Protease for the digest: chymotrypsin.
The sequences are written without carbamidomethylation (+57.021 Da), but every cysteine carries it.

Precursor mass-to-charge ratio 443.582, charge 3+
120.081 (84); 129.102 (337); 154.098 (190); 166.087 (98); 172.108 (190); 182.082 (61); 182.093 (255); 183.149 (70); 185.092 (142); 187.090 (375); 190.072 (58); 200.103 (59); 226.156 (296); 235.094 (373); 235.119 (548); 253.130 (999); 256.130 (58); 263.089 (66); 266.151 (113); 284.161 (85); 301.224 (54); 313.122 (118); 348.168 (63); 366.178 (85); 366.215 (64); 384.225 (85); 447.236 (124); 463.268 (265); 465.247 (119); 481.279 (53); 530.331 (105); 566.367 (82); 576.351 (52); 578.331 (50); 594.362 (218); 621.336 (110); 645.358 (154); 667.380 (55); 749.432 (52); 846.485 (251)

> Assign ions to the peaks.
253.130 (y2+ +PH), 366.215 (y3+ +I), 463.268 (y4+ +P), 621.336 (y6+ +SA), 749.432 (y7+ +K), 846.485 (y8+ +P), 200.103 (b2+ +QA), 235.119 (y2-H2O+), 182.093 (b2-H2O+), 366.178 (b4-H2O+), 465.247 (b5-H2O+), 578.331 (b12-H2O++), 172.108 (a2+), 256.130 (internal-APS), 266.151 (internal-PSV-H2O), 284.161 (internal-PSV), 384.225 (internal-PKSA), 481.279 (internal-PKSAP), 594.362 (internal-PKSAPI)

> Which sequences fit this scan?
1. QAPSVPKSAPIPH, 0.99

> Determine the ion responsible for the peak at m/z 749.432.
m/z 749.432 corresponds to y7+, i.e. the last 7 residues (KSAPIPH), charge 1+.

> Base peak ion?
The ion at m/z 253.130 is y2+, corresponding to the last 2 residues (PH), charge 1+.

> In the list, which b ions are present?
b2.

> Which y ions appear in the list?
y2, y3, y4, y6, y7 and y8.